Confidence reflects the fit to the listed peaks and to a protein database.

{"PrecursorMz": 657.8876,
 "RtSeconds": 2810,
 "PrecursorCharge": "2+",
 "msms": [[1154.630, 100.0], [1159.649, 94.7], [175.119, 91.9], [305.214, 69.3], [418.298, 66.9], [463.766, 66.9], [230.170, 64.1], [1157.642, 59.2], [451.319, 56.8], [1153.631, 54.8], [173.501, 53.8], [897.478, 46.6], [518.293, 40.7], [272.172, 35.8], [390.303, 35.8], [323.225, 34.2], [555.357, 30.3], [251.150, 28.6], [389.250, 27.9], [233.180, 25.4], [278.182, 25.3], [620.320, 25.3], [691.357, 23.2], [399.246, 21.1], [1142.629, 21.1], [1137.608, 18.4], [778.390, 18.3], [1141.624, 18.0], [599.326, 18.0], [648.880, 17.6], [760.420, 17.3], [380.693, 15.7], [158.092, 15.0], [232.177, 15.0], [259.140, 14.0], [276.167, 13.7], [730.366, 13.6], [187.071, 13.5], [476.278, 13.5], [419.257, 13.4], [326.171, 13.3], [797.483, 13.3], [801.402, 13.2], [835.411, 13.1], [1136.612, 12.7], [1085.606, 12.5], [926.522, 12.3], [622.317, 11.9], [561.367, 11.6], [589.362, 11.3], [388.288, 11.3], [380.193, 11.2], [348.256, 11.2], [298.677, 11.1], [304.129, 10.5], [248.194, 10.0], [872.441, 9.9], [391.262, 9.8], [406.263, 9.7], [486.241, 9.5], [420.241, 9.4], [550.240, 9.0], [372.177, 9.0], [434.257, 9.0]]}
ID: [TMTpro]-IHLEELTR
Confidence: 0.99
Elemental formula: C52[13C]7H100N14[15N]2O17
Calculated mass: 1313.7628 Da
Precursor mass error: -1.6 ppm
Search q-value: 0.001
Protein: Xaa-Pro dipeptidase (Pepd, Q5I0D7)
Location: 336-343
Observed mass: 1313.761 Da
Residues the ladder does not order: L3-E4
Interpreted peaks: {"175.119": "y1", "276.167": "y2", "389.250": "y3", "518.293": "y4", "760.420": "y6", "897.478": "y7", "418.298": "b1", "555.357": "b2", "797.483": "b4", "399.246": "b4^2+", "926.522": "b5", "463.766": "b5^2+", "158.092": "y1-NH3", "259.140": "y2-NH3", "390.303": "a1", "648.880": "precursor-H2O^2+", "372.177": "internal-LEE", "380.193": "internal-HLE", "305.214": "whole tag"}

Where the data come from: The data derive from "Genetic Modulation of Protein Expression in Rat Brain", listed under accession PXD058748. Species of origin: Rattus norvegicus. Experimental condition: material: whole brain. Enzyme used for proteolysis: trypsin. Measured on Orbitrap Fusion (HCD).